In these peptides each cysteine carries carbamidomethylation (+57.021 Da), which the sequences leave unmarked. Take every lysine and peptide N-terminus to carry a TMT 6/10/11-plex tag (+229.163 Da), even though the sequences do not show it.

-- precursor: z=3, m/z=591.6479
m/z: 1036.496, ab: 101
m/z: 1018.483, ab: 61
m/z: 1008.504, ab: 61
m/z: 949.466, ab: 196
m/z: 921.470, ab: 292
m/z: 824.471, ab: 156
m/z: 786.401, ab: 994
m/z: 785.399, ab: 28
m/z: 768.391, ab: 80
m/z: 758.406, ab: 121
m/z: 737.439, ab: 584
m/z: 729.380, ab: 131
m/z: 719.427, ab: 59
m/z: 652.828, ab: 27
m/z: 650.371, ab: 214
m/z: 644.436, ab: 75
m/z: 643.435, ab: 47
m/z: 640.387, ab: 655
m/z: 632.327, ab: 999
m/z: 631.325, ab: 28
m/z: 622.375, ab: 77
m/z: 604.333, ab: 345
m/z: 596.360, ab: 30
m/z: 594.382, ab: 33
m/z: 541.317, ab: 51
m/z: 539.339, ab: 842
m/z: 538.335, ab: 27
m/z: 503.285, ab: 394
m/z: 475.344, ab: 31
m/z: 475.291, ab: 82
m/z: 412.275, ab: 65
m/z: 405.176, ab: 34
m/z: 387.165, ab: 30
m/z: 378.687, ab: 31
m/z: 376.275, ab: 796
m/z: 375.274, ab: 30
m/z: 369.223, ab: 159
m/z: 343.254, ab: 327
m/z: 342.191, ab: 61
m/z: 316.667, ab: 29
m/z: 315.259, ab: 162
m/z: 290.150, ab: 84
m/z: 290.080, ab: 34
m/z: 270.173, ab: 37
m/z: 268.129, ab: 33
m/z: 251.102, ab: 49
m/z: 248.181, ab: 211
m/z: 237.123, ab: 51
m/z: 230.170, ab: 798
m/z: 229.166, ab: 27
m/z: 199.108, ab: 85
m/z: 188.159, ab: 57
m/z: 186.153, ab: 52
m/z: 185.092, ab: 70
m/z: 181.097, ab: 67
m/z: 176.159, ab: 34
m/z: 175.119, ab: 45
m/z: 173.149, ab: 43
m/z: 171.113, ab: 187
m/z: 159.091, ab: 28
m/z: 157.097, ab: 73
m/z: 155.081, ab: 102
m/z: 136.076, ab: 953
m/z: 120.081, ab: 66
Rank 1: ICEPGYSPTYK (firm)
Modified residues: only the fixed ones
Molecular formula: C75[13C]8H127N15[15N]2O23S
Monoisotopic mass: 1771.9221 Da
Explained intensity: 87%
Precursor neutral mass: 1771.922 Da
Residues whose order the peaks leave open: none
Annotated peaks: 632.327 -> b3, 786.401 -> b5, 136.076 -> imm. Y, 539.339 -> y2, 230.170 -> whole tag, 376.275 -> y1, 640.387 -> y3, 737.439 -> y4, 503.285 -> b2, 604.333 -> a3, 343.254 -> b1, 921.470 -> a6, 949.466 -> b6, 171.113 -> internal PT-28, 315.259 -> a1, 369.223 -> y4(2+), 824.471 -> y5, 729.380 -> b4, 758.406 -> a5, 155.081 -> internal PG, 1036.496 -> b7, 199.108 -> internal PT, 475.291 -> a2, 768.391 -> b5-18, 622.375 -> y3-18, 157.097 -> internal SP-28, 185.092 -> internal SP, 181.097 -> internal PT-18, 1018.483 -> b7-18, 1008.504 -> a7, 719.427 -> y4-18, 251.102 -> internal YS, 270.173 -> y2(2+), 405.176 -> internal PGYS, 290.080 -> internal CE

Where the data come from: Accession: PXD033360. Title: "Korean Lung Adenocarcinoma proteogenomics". Sample organism: Homo sapiens. Protease used: trypsin. Instrument used: Q Exactive. Fragmentation used: HCD.